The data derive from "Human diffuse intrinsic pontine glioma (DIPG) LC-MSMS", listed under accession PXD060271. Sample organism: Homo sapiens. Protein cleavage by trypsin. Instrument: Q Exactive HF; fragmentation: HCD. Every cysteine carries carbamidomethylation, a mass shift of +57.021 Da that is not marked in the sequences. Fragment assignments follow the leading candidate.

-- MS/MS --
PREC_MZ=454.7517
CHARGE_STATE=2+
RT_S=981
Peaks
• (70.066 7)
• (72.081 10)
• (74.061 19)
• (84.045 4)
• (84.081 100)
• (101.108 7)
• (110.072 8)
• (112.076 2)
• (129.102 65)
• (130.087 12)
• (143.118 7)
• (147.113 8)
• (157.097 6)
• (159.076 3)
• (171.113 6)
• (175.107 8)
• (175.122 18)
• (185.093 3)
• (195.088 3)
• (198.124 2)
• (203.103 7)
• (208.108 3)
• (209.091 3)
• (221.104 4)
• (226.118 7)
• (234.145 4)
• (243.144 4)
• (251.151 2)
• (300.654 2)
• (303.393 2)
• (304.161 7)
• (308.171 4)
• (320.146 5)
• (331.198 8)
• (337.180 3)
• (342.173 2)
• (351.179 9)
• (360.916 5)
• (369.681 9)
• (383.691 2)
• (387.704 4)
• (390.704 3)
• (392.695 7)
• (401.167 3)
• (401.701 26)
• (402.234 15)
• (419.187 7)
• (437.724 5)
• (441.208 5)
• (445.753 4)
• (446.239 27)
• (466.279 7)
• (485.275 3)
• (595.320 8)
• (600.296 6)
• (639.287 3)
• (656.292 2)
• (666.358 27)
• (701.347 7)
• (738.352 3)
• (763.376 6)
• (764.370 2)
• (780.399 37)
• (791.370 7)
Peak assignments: 175.12 is y1 +R, 466.28 is y3 +YK, 595.32 is y4 +E, 666.36 is y5 +A, 780.40 is y6 +N, 390.70 is y6^2+, 243.14 is b2 +KN, 763.38 is y6-NH3, 226.12 is b2-NH3, 101.11 is a1, 446.24 is precursor-NH3^2+, 84.05 is imm. E-H2O, 84.08 is imm. K-NH3
Candidate: KNAEYKR
Chance of being right: 99%
Also possible: n/a
Modified residues: none
Precursor mass error: +1.4 ppm
Species: Homo sapiens